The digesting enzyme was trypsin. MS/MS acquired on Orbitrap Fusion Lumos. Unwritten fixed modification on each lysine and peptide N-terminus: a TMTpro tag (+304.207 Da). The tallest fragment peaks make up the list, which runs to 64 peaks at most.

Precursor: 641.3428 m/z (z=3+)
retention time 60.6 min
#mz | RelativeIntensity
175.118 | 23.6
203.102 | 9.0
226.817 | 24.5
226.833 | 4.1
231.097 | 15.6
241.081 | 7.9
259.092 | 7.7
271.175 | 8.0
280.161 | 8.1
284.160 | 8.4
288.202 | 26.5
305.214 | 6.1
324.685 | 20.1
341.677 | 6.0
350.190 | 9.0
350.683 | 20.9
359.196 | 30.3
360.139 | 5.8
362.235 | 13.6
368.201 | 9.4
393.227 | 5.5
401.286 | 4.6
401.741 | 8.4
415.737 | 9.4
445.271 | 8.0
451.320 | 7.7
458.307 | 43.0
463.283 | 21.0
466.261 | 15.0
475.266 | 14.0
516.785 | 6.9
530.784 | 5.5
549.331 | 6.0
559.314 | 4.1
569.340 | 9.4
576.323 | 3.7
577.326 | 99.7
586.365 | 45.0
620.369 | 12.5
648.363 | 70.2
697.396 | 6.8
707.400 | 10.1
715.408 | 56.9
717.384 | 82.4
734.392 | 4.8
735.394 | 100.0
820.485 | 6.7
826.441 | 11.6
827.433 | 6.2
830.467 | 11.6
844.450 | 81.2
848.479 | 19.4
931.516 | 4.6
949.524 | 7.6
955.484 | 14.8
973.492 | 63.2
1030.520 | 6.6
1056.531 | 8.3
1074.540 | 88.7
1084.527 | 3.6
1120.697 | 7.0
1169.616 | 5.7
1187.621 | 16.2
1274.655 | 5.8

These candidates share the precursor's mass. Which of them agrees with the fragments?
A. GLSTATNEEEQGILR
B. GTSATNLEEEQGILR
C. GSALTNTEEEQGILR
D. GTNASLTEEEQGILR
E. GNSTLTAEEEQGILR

Option D, GTNASLTEEEQGILR. Ion matches (b and y): 10 for A, 11 for B, 12 for C, 18 for D and 10 for E.

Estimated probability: 0.99
Marked peaks: 175.118: y1, 203.102: int(TE-CO), 231.097: int(TE), 241.081: int(EE-H2O), 259.092: int(EE), 271.175: y2-NH3, 288.202: y2, 305.214: whole tag, 360.139: int(TEE), 362.235: b1, 401.286: y3, 445.271: b2-H2O, 458.307: y4, 463.283: b2, 549.331: a3, 559.314: b3-H2O, 569.340: y5-NH3, 577.326: b3, 586.365: y5, 620.369: a4, 648.363: b4, 697.396: y6-H2O, 707.400: a5, 715.408: y6, 717.384: b5-H2O, 735.394: b5, 820.485: a6, 826.441: y7-H2O, 830.467: b6-H2O, 844.450: y7, 848.479: b6, 931.516: b7-H2O, 949.524: b7, 955.484: y8-H2O, 973.492: y8, 1056.531: y9-H2O, 1074.540: y9, 1169.616: y10-H2O, 1187.621: y10, 1274.655: y11